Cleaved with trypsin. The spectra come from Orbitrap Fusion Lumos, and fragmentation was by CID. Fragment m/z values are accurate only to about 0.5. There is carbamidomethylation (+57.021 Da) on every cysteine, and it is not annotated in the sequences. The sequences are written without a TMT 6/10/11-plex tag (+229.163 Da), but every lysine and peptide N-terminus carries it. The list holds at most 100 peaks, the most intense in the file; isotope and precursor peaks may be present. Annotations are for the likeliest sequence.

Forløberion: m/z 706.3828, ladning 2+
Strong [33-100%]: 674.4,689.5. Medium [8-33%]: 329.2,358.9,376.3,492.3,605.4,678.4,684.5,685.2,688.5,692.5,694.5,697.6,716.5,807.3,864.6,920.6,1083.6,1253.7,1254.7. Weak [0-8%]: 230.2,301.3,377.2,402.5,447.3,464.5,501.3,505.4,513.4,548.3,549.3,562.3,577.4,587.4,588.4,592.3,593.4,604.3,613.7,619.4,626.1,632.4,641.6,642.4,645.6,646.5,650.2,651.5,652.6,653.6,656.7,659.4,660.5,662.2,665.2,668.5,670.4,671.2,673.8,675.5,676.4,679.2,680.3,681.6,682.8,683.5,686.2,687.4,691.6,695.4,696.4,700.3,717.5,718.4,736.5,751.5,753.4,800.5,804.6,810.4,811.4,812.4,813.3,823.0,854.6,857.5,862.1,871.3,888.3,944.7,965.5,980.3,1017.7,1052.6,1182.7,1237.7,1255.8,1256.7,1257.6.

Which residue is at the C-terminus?
It is arginine (R).

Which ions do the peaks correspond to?
301.3 -> a1 | 329.2 -> b1 | 447.3 -> y4 | 492.3 -> b2 | 548.3 -> y5 | 577.4 -> a3 | 587.4 -> b3-H2O | 605.4 -> b3 | 697.6 -> precursor-H2O^2+ | 718.4 -> b4-H2O | 736.5 -> b4 | 807.3 -> y7 | 864.6 -> b5 | 920.6 -> y8 | 965.5 -> b6 | 1052.6 -> b7 | 1083.6 -> y9 | 1237.7 -> b9

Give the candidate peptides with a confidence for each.
  VYLMQTSGQR - 99%

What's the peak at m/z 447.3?
The peak at m/z 447.3 comes from y4, that is, the last 4 residues (SGQR), charge 1+.

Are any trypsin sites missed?
No.